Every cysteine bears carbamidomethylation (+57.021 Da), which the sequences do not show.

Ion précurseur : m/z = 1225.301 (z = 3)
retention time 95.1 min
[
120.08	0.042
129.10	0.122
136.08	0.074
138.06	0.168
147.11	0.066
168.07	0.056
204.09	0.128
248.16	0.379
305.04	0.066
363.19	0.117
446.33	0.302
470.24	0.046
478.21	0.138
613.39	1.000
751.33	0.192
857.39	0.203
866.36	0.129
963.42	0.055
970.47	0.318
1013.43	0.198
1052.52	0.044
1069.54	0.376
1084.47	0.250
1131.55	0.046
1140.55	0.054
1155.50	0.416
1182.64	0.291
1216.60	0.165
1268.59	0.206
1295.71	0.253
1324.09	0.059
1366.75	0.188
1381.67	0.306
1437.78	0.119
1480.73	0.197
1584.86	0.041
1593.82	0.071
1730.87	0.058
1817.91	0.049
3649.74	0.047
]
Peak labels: 120.08 (imm(F)) | 129.10 (y1-18) | 136.08 (imm(Y)) | 147.11 (y1) | 248.16 (y2) | 363.19 (y3) | 478.21 (y4) | 751.33 (y6) | 866.36 (y7) | 1013.43 (y8) | 1084.47 (y9) | 1131.55 (y20-18^2) | 1140.55 (y20^2) | 1155.50 (y10) | 1216.60 (y22-18^2) | 1268.59 (y11) | 1295.71 (b23^2) | 1381.67 (y12) | 1480.73 (y13) | 1593.82 (y14) | 1730.87 (y15) | 1817.91 (y16)
Rank 1: VKTM[Oxidation]KTYVEKVANGQYSHLVLLAAFDCIDDTK - 90%
Modifications: oxidation on M4
Chemical formula: C163H261N41O51S2
Calculated monoisotopic mass: 3672.8532 Da
Intensity explained: 50%
From protein: Pumilio homolog 3 (PUM3, Q15397)
Location: 384-415
Residues whose order the peaks leave open: V1-A12, N13-Y16, C27-I28

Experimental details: Organism of origin: Homo sapiens. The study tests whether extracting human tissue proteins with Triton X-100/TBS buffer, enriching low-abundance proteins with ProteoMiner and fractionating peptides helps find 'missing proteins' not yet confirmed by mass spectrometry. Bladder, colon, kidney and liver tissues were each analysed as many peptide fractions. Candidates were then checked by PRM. Sample conditions: material: kidney tissue; method: LC-MS/MS, Q Exactive HF. Ions fragmented via HCD.